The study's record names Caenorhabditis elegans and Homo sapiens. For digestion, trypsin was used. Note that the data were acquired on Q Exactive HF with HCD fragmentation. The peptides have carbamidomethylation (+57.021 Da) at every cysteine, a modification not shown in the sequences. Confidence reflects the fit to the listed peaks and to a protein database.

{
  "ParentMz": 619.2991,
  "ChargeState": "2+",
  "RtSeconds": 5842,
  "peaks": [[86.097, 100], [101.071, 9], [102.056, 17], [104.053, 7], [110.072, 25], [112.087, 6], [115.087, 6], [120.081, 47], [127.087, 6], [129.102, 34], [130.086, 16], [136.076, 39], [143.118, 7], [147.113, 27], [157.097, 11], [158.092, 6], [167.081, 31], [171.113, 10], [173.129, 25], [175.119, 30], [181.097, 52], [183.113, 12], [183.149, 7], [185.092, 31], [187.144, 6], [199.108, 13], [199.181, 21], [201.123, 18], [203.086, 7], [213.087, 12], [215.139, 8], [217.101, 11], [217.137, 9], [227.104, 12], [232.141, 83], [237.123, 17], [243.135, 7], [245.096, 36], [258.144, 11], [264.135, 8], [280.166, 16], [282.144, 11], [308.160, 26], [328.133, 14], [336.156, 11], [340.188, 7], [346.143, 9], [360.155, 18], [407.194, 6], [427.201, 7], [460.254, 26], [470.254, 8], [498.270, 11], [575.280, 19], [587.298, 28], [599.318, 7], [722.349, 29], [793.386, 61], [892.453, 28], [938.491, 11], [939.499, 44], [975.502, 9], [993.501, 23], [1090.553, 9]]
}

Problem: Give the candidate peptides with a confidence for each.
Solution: M[Oxidation]PTVAFDLDGR
How sure: 0.99
Competing matches: -

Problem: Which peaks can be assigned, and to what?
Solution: {"y_1 +R": 175.12, "y_2 +G": 232.14, "y_4 +LD": 460.25, "y_5 +D": 575.28, "y_6 +F": 722.35, "y_7 +A": 793.39, "y_8 +V": 892.45, "y_9 +T": 993.50, "y_10 +P": 1090.55, "b_2 +M[Oxidation]P": 245.10, "b_3 +T": 346.14, "y_1-NH3": 158.09, "b_2-CH4SO": 181.10, "b_3-CH4SO": 282.14, "b_3-H2O": 328.13, "b_4-H2O": 427.20, "b_6-CH4SO": 599.32, "a_2": 217.10, "prec-CH4SO(2+)": 587.30, "internal VA-CO": 143.12, "internal VA": 171.11, "internal TV-CO": 173.13, "internal TV-H2O": 183.11, "internal PT": 199.11, "internal TV": 201.12, "Imm-L/I": 86.10, "Imm-M": 104.05, "Imm-R-NH3": 112.09, "Imm-F": 120.08}

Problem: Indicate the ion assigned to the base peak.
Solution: Identity of m/z 86.097: Imm-L/I - the immonium ion of leucine or isoleucine.

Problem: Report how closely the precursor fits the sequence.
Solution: Error +2.2 ppm vs. calculated m/z 619.2977.